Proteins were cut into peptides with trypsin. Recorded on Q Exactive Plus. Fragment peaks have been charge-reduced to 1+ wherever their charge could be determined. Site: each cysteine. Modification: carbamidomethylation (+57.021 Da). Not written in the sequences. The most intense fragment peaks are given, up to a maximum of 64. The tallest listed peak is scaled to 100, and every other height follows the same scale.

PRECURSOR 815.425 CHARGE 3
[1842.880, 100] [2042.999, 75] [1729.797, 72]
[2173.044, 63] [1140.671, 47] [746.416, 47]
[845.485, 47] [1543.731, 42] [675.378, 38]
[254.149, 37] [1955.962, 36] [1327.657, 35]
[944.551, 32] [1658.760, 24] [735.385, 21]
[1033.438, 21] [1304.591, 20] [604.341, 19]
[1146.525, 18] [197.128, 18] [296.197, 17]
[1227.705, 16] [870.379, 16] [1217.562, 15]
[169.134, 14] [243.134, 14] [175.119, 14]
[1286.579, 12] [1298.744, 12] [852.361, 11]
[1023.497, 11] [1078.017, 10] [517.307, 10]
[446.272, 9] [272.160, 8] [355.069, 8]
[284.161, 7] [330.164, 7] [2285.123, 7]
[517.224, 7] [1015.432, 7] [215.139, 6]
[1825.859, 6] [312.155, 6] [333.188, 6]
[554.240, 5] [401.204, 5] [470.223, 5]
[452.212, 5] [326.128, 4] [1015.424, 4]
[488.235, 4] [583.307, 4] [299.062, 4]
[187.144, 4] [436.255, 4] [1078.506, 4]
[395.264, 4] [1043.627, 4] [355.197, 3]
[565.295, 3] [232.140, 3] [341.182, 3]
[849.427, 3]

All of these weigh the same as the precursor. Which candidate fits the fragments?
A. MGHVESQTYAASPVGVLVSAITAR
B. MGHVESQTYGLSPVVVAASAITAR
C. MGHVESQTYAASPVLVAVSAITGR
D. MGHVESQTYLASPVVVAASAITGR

D. How many b and y ions match? 6 for A, 6 for B, 11 for C and 22 for D.

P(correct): 0.99
Explained peaks: y12 = 1140.671, y8 = 746.416, y9 = 845.485, y7 = 675.378, internal LAS-H2O = 254.149, y10 = 944.551, b9 = 1033.438, b12 = 1304.591, y6 = 604.341, b10 = 1146.525, internal PVV = 296.197, y13 = 1227.705, b8 = 870.379, b11 = 1217.562, y1 = 175.119, b12-H2O = 1286.579, y14 = 1298.744, b8-H2O = 852.361, y5 = 517.307, y4 = 446.272, internal LAS = 272.160, internal SPV = 284.161, b9++ = 517.224, b9-H2O = 1015.432, y3 = 333.188, b5 = 554.240, b3 = 326.128, internal PVVV = 395.264, y11 = 1043.627, internal ASPV = 355.197, y2 = 232.140